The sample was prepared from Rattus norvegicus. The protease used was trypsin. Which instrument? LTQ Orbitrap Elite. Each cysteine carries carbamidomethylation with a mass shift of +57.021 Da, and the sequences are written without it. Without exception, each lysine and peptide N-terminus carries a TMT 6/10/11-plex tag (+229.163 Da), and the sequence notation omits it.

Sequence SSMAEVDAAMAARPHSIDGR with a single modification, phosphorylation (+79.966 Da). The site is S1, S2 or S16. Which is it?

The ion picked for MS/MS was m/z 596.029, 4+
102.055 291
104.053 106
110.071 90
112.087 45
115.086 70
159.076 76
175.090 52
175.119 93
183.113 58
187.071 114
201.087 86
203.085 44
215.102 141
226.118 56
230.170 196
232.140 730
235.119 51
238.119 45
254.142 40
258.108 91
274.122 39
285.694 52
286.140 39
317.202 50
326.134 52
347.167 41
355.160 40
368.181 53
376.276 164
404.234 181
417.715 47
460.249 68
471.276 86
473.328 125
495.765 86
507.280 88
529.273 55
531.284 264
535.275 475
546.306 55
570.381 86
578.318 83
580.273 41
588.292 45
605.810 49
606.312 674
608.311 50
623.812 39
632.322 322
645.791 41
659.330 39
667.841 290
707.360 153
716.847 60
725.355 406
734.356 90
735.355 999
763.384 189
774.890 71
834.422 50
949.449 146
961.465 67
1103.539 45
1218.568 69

b3 at 535.275, b4 at 606.312 and b5 at 735.355 can be matched with the modification on S16, but not with it on S2. Looking at b3 at 535.275, b4 at 606.312 and b5 at 735.355, the match is with S16, not with S1. Modification site S16, peptide SSMAEVDAAMAARPHS[Phospho]IDGR.

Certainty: 0.99
Peak identities: 102.055 = immonium E | 104.053 = immonium M | 110.071 = immonium H | 112.087 = immonium R-NH3 | 159.076 = internal DA-CO | 175.090 = internal MA-CO | 175.119 = y1 | 187.071 = internal DA | 201.087 = internal AE | 203.085 = internal MA | 215.102 = internal VD | 230.170 = intact tag | 232.140 = y2 | 235.119 = internal PH | 258.108 = internal DAA | 274.122 = internal AAM | 286.140 = internal VDA | 317.202 = b1 | 347.167 = y3 | 404.234 = b2 | 460.249 = y4 | 495.765 = y9-H3PO4++ | 507.280 = a3 | 529.273 = y5-H3PO4 | 531.284 = y10-H3PO4++ | 535.275 = b3 | 578.318 = a4 | 580.273 = y10++ | 606.312 = b4 | 632.322 = y12-H3PO4++ | 645.791 = y11++ | 667.841 = y13-H3PO4++ | 707.360 = a5 | 725.355 = y14-H3PO4++ | 735.355 = b5 | 763.384 = y7-H3PO4 | 774.890 = y15-H3PO4++ | 834.422 = b6 | 949.449 = b7